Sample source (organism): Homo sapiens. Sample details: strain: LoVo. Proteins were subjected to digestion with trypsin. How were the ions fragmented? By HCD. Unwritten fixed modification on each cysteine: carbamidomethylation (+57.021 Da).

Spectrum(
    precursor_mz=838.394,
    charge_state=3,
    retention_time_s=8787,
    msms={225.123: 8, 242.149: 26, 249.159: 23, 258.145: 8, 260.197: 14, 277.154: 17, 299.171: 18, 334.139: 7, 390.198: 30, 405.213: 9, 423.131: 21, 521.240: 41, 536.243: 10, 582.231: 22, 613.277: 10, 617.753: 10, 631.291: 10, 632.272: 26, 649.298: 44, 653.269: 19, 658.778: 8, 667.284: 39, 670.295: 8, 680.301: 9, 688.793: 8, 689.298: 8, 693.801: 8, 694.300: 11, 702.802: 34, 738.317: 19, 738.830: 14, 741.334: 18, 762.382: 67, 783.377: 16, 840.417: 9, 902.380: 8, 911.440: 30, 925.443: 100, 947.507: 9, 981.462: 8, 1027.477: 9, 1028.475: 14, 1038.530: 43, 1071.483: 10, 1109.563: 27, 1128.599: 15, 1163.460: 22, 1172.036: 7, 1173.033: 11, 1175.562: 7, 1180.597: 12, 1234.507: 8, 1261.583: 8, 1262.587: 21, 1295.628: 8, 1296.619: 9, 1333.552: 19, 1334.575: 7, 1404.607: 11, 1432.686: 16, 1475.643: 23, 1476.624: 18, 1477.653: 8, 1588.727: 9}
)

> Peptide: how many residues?
Residue count: 21.

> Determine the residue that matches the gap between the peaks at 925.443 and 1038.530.
With a residue mass of 113.084, leucine or isoleucine (L/I) matches the gap of 113.087.

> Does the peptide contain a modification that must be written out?
No.

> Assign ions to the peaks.
y3+ at 390.198, y4+ at 521.240, y5+ at 649.298, y6+ at 762.382, y7+ at 925.443, y8+ at 1038.530, y9+ at 1109.563, y10+ at 1180.597, y11+ at 1295.628, y19++ at 1172.036, b6+ at 670.295, b7+ at 783.377, b8+ at 911.440, b9+ at 1071.483, b9++ at 536.243, b11+ at 1333.552, b11++ at 667.284, b12+ at 1404.607, b12++ at 702.802, b13+ at 1475.643, b13++ at 738.317, b14+ at 1588.727, y2-H2O+ at 258.145, y5-H2O+ at 631.291, y5-NH3+ at 632.272, b11-NH3++ at 658.778, b12-H2O++ at 693.801, b12-NH3++ at 694.300, int(LQ) at 242.149, int(LY-CO) at 249.159, int(LY) at 277.154, int(FDA) at 334.139, int(YLQ) at 405.213, int(CFD) at 423.131

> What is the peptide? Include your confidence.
{"AVTCTHLQCFDAALYLQMNEK": "99%"}